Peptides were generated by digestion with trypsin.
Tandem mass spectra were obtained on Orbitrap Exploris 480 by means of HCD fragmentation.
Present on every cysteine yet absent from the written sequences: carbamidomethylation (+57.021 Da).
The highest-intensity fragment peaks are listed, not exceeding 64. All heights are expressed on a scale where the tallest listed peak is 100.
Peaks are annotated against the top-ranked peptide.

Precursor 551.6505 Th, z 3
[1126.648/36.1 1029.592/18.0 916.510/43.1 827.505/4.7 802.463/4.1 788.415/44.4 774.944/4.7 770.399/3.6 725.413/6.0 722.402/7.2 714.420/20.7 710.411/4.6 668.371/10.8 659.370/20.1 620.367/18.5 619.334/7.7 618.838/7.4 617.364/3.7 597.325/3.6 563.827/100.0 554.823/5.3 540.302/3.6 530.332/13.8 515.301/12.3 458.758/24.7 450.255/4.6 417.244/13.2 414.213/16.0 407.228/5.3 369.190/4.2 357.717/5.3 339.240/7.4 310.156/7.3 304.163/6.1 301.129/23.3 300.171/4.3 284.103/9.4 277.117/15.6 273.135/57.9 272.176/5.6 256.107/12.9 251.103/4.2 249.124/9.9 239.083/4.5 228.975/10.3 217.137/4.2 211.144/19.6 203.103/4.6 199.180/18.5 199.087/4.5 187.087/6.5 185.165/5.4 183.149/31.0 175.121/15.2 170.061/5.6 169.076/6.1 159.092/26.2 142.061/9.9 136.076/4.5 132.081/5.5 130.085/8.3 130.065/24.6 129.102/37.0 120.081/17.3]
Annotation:
ion	m/z
y1	175.121
y2	304.163
y3	417.244
y4	530.332
y5	659.370
y6	788.415
y7	916.510
y7++	458.758
y8	1029.592
y8++	515.301
y9	1126.648
y9++	563.827
y10++	620.367
b2	301.129
b3	414.213
y6-H2O	770.399
y9-H2O++	554.823
b2-NH3	284.103
a2	273.135
int(IP-CO)	183.149
int(IP)	211.144
int(WL-CO)	272.176
int(WL)	300.171
int(PLK)	339.240
int(PLKEE)	597.325
int(PLKEEI)	710.411
imm(W)	159.092
Hits:
1. NWLIPLKEEILER: almost certain, 99%
Molecular formula: C77H125N19O21
Monoisotopic mass: 1651.9297 Da
Precursor error: -0.0 ppm
Share of listed intensity explained: 64%
Bond coverage: 11 of 12
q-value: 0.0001
Observed mass: 1651.930 Da
Likely also present: FELPPLPYK [z=2] - b2 277.117, y3 407.228, y5 617.364, y6 714.420, y7 827.505